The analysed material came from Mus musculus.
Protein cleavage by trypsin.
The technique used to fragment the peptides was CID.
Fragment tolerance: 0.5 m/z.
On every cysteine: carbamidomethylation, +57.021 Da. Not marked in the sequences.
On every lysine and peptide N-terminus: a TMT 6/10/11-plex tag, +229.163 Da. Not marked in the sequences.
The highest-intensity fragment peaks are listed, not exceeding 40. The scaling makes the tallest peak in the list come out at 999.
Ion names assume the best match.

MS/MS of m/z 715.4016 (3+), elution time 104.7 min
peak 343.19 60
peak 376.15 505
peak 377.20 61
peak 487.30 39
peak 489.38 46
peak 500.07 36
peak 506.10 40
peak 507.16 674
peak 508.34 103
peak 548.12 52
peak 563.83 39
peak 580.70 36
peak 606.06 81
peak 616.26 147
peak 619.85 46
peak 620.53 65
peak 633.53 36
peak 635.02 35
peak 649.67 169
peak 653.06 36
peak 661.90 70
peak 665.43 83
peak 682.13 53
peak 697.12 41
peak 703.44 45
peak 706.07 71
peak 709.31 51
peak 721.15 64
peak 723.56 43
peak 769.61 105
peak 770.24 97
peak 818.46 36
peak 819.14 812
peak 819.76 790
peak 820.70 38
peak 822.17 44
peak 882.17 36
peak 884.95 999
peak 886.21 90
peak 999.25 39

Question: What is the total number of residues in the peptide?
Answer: 14 amino acid residues.

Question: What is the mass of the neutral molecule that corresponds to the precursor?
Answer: Multiplying (m/z − 1.00728) by 3 gives a neutral mass of 2143.183 Da.

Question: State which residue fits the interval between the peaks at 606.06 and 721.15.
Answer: A residue mass of 115.03, that of aspartate (D), matches the observed gap of 115.09.

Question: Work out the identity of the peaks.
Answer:
376.15,y1 +K
507.16,y2 +M
606.06,y3 +V
721.15,y4 +D
822.17,y5 +T
343.19,b1 +I
886.21,b6
661.90,b9^2 +LCY
769.61,b11^2 +TD
819.14,b12^2 +V
884.95,b13^2 +M
377.20,y1 M+1
508.34,y2 M+1

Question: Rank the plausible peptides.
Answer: IPAVLYLCYTDVMK
ID confidence: 99%

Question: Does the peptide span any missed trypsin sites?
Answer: None present.

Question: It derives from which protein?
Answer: Proteasome assembly chaperone 1 (Psmg1, Q9JK23), residues 229 to 242.

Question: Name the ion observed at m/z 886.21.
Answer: Identity of m/z 886.21: b6 - the first 6 residues (IPAVLY), charge 1+.